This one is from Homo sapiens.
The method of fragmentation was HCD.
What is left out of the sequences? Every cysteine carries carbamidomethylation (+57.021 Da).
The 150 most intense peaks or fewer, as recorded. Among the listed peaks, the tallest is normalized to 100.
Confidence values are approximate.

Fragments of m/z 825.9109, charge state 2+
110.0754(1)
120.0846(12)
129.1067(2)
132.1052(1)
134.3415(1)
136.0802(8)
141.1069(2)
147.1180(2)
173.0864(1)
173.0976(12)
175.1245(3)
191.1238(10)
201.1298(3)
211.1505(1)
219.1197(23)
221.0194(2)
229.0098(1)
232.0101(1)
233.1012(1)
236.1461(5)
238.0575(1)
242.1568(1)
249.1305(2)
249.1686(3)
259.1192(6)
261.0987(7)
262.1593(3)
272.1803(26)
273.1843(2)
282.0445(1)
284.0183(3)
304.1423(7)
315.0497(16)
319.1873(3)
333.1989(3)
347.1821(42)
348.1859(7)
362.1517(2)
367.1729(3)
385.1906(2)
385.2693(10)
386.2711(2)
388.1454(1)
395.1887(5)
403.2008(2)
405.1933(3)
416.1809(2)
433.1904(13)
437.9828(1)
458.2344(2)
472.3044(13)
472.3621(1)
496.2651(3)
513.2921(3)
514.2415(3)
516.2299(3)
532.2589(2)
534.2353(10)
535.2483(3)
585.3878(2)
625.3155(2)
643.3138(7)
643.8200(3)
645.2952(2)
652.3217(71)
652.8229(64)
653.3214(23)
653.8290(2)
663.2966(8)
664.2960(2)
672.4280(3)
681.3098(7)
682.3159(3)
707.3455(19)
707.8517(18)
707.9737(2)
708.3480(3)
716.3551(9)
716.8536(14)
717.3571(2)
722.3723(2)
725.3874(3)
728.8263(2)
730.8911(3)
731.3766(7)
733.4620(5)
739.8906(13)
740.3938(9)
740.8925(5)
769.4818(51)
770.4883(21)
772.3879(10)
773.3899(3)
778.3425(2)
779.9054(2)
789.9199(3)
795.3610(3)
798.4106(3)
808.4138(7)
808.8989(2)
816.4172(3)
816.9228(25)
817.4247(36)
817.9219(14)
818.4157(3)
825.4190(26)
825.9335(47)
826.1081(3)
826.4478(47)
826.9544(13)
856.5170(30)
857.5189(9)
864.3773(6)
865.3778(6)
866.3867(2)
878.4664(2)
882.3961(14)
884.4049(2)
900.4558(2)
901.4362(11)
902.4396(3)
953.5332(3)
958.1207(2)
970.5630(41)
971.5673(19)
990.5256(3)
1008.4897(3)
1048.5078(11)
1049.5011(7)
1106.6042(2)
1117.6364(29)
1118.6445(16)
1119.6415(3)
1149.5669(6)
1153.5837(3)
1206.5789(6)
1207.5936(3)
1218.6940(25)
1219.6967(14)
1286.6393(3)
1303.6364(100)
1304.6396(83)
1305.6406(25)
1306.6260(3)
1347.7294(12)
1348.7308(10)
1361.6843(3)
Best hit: TAMETFNSPSLSLPR
Match confidence: 60%
Interpreted peaks: no ion series assigned